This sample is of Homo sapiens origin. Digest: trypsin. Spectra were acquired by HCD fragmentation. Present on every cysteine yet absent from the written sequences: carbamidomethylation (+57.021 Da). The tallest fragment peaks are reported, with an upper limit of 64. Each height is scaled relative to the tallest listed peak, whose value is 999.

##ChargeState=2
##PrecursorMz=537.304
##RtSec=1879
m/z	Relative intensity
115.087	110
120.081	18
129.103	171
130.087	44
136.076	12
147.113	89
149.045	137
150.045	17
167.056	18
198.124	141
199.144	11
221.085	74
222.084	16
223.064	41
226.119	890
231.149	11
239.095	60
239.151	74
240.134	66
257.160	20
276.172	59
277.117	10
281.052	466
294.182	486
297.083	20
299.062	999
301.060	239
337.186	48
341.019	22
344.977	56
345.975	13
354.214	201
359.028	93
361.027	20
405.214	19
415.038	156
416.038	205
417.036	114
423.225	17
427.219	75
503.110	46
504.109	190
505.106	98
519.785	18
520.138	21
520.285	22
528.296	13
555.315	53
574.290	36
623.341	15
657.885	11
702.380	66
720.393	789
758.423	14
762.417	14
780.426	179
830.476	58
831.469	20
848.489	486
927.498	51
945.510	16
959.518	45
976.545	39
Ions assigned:
147.113  y1
294.182  y2
423.225  y3
623.341  y5
720.393  y6
848.489  y7
976.545  y8
226.119  b2
354.214  b3
780.426  b7
927.498  b8
129.103  y1-H2O
130.087  y1-NH3
276.172  y2-H2O
405.214  y3-H2O
702.380  y6-H2O
830.476  y7-H2O
831.469  y7-NH3
959.518  y8-NH3
337.186  b3-NH3
520.285  b5-H2O
762.417  b7-H2O
198.124  a2
528.296  p-H2O²⁺
257.160  internal-QK
277.117  internal-EF
427.219  internal-PSLE
574.290  internal-PSLEF
120.081  imm. F
Possible peptides: {"PQKPSLEFK": "secure"}
Modifications: none | Taxon: Homo sapiens